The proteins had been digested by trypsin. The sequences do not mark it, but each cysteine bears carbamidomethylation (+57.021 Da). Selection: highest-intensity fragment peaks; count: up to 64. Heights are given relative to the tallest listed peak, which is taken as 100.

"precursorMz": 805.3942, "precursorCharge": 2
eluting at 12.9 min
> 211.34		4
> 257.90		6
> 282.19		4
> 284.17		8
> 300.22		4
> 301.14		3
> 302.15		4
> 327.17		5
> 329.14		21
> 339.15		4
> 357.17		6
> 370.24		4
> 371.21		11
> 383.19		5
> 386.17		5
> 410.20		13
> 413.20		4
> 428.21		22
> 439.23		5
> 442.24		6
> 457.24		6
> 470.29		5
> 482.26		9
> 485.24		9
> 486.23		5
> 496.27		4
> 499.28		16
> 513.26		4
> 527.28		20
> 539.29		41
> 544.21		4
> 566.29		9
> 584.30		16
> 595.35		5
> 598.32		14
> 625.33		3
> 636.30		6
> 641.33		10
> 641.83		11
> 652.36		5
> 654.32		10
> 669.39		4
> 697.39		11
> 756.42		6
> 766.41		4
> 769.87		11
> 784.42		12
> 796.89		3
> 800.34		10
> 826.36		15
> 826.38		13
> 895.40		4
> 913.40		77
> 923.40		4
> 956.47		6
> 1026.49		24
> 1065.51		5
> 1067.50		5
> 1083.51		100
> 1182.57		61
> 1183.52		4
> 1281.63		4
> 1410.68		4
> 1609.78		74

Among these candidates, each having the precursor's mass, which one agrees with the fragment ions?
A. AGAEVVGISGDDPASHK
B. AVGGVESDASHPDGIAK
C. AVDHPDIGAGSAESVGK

AGAEVVGISGDDPASHK, option A. Number of matched b and y ions: 21 for A, 2 for B and 1 for C.

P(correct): 0.99
Marked peaks: 1083.51 y11, 913.40 y9, 1609.78 parent, 1182.57 y12, 539.29 y5, 1026.49 y10, 428.21 b5, 329.14 b4, 527.28 b6, 584.30 b7, 826.36 y8, 410.20 b5-H2O, 784.42 b9, 371.21 y3, 697.39 b8, 769.87 y16^2, 641.83 y13^2 M+1, 654.32 y6, 641.33 y13^2, 566.29 b7-H2O, 284.17 y2, 636.30 y6-H2O, 956.47 b11, 756.42 a9, 442.24 y4, 1065.51 y11-H2O, 669.39 a8, 1281.63 y13, 1410.68 y14, 766.41 b9-H2O, 895.40 y9-H2O, 796.89 parent-NH3^2